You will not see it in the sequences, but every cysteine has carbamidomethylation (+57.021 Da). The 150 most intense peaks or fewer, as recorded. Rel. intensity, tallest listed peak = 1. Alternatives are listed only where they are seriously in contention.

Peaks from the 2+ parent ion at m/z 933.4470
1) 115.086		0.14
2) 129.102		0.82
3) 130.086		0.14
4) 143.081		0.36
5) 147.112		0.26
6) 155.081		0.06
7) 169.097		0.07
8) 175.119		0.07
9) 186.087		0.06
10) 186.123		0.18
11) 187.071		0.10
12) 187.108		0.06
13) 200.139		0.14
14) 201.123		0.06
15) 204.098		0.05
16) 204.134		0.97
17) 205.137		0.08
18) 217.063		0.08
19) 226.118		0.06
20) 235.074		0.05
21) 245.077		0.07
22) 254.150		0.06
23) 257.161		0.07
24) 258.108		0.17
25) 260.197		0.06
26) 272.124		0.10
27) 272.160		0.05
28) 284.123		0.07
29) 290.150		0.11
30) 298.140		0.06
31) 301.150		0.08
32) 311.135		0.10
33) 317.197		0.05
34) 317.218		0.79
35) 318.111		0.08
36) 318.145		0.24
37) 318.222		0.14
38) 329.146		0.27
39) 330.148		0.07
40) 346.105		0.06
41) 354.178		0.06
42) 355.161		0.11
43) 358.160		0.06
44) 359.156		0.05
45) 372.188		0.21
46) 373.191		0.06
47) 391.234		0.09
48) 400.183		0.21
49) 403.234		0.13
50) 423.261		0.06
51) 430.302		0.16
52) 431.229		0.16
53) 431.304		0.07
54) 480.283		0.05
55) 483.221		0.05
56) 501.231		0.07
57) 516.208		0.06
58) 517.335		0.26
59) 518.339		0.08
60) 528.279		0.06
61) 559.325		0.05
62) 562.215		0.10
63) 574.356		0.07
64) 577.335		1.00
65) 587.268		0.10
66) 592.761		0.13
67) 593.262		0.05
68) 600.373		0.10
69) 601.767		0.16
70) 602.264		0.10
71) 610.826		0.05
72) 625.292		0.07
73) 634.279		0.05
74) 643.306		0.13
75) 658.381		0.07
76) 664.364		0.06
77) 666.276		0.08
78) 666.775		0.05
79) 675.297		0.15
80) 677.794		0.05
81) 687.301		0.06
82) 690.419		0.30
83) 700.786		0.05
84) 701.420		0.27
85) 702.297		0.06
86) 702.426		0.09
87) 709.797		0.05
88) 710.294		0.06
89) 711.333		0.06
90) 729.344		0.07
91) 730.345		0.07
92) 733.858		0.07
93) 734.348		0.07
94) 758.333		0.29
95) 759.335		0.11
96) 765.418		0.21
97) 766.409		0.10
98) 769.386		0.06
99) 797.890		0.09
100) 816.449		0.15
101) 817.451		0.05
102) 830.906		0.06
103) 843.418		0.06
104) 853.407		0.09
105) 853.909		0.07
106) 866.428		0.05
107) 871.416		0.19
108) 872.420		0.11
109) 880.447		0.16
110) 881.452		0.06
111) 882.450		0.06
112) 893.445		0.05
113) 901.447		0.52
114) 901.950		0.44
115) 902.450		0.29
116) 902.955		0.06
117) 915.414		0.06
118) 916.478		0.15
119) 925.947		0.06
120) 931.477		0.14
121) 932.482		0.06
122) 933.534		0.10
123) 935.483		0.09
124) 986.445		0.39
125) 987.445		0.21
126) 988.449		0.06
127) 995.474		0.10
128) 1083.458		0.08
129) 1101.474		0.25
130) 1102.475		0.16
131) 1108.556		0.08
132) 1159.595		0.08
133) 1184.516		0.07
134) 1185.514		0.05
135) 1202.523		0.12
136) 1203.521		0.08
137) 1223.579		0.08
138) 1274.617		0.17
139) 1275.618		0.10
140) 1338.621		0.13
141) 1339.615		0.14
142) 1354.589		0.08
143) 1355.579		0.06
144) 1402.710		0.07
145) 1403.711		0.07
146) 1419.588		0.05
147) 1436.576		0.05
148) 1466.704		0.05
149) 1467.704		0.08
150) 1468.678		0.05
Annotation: {"147.112": "y1+ +K", "204.134": "y2+ +G", "317.218": "y3+ +L", "430.302": "y4+ +L", "517.335": "y5+ +S", "664.364": "y6+ +M[Oxidation]", "765.418": "y7+ +T", "880.447": "y8+ +N[Deamidated]", "995.474": "y9+ +D", "1108.556": "y10+ +L", "1223.579": "y11+ +D", "1338.621": "y12+ +D", "1466.704": "y13+ +K", "733.858": "y13++", "797.890": "y15++ +GA", "143.081": "b2+ +AA", "272.124": "b3+ +E", "329.146": "b4+ +G", "400.183": "b5+ +A", "528.279": "b6+ +K", "643.306": "b7+ +D", "758.333": "b8+ +D", "871.416": "b9+ +L", "986.445": "b10+ +D", "1101.474": "b11+ +N[Deamidated]", "1202.523": "b12+ +T", "601.767": "b12++", "1436.576": "b14+ +M[Oxidation]S", "129.102": "y1-H2O+", "130.086": "y1-NH3+", "186.123": "y2-H2O+", "187.108": "y2-NH3+", "600.373": "y6-CH4SO+", "701.420": "y7-CH4SO+", "816.449": "y8-CH4SO+", "931.477": "y9-CH4SO+", "1274.617": "y12-CH4SO+", "1402.710": "y13-CH4SO+", "311.135": "b4-H2O+", "625.292": "b7-H2O+", "853.407": "b9-H2O+", "1083.458": "b11-H2O+", "1184.516": "b12-H2O+", "592.761": "b12-H2O++", "666.276": "b13-H2O++", "709.797": "b14-H2O++", "115.086": "a2+", "301.150": "a4+", "372.188": "a5+", "843.418": "a9+", "901.447": "precursor-CH4SO++", "187.071": "internal EG", "200.139": "internal AK", "201.123": "internal SL", "217.063": "internal M[Oxidation]S-H2O", "235.074": "internal M[Oxidation]S", "257.161": "internal GAK", "258.108": "internal AEG", "359.156": "internal KDD", "205.137": "y2+ isotope", "318.222": "y3+ isotope", "330.148": "b4+ isotope", "373.191": "a5+ isotope", "431.304": "y4+ isotope", "518.339": "y5+ isotope", "593.262": "b12-H2O++ isotope", "602.264": "b12++ isotope", "666.775": "b13-H2O++ isotope", "702.426": "y7-CH4SO+ isotope", "710.294": "b14-H2O++ isotope", "759.335": "b8+ isotope", "817.451": "y8-CH4SO+ isotope", "872.420": "b9+ isotope", "881.452": "y8+ isotope", "882.450": "y8+ 2nd isotope", "901.950": "precursor-CH4SO++ isotope", "902.450": "precursor-CH4SO++ 2nd isotope", "902.955": "precursor-CH4SO++ 3rd isotope", "932.482": "y9-CH4SO+ isotope", "987.445": "b10+ isotope", "988.449": "b10+ 2nd isotope", "1102.475": "b11+ isotope", "1185.514": "b12-H2O+ isotope", "1203.521": "b12+ isotope", "1275.618": "y12-CH4SO+ isotope", "1339.615": "y12+ isotope", "1403.711": "y13-CH4SO+ isotope", "1467.704": "y13+ isotope"}
Leading candidate: AAEGAKDDLDN[Deamidated]TM[Oxidation]SLLGK
Posterior probability: 0.99
Modifications: deamidation on N11 and oxidation on M13; Monoisotopic mass: 1864.8724 Da; Precursor error: +3.8 ppm; Backbone bonds with an ion: 16 of 17; Observed mass: 1864.879 Da; Residues whose order the peaks leave open: none

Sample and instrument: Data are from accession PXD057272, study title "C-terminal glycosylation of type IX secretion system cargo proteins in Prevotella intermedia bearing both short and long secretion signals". Biological source: Prevotella intermedia ATCC 25611 = DSM 20706. Recorded for this sample: strain: ATCC 25611; medium: brain-heart infusion and tryptic soy broth with hemin, vitamin K and cysteine; time: 24 h growth. Proteins were subjected to digestion with trypsin. Instrument used: Orbitrap Fusion Lumos.